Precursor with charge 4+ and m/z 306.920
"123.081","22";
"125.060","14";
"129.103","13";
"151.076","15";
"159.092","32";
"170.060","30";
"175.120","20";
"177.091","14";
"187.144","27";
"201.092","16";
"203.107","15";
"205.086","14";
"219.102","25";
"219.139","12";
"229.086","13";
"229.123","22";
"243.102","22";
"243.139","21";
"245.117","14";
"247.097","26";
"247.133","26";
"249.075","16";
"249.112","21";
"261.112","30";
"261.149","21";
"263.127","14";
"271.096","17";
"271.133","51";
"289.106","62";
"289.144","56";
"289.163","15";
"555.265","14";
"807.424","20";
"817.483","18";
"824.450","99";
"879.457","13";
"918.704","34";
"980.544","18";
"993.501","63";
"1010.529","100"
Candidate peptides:
  TIWLREHNR (confidence 75%)
  TLWLREHNR (confidence 25%)
Observed mass: 1223.651 Da
Assignments for the first candidate:
"123.081","22" <none>;
"125.060","14" <none>;
"129.103","13" <none>;
"151.076","15" <none>;
"159.092","32" <imm(W)>;
"170.060","30" <none>;
"175.120","20" <y1+>;
"177.091","14" <none>;
"187.144","27" <a2+>;
"201.092","16" <none>;
"203.107","15" <none>;
"205.086","14" <none>;
"219.102","25" <none>;
"219.139","12" <none>;
"229.086","13" <none>;
"229.123","22" <none>;
"243.102","22" <none>;
"243.139","21" <none>;
"245.117","14" <none>;
"247.097","26" <none>;
"247.133","26" <none>;
"249.075","16" <none>;
"249.112","21" <none>;
"261.112","30" <none>;
"261.149","21" <none>;
"263.127","14" <none>;
"271.096","17" <none>;
"271.133","51" <none>;
"289.106","62" <none>;
"289.144","56" <none>;
"289.163","15" <y2+>;
"555.265","14" <y4+>;
"807.424","20" <y6-NH3+>;
"817.483","18" <none>;
"824.450","99" <y6+>;
"879.457","13" <none>;
"918.704","34" <none>;
"980.544","18" <none>;
"993.501","63" <y7-NH3+>;
"1010.529","100" <y7+>

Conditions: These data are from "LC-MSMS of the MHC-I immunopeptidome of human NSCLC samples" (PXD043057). Sampled organism(s): Homo sapiens. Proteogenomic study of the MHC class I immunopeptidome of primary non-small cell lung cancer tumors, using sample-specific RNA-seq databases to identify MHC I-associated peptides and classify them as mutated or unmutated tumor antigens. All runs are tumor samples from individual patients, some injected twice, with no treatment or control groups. Conditions of this sample: material: lung tumor tissue; clinical group: non-small cell lung carcinoma; extract: MHC class I immunoprecipitation (W6/32), eluted peptides. The peptides were not produced by a protease digestion step. The instrument was orbitrap.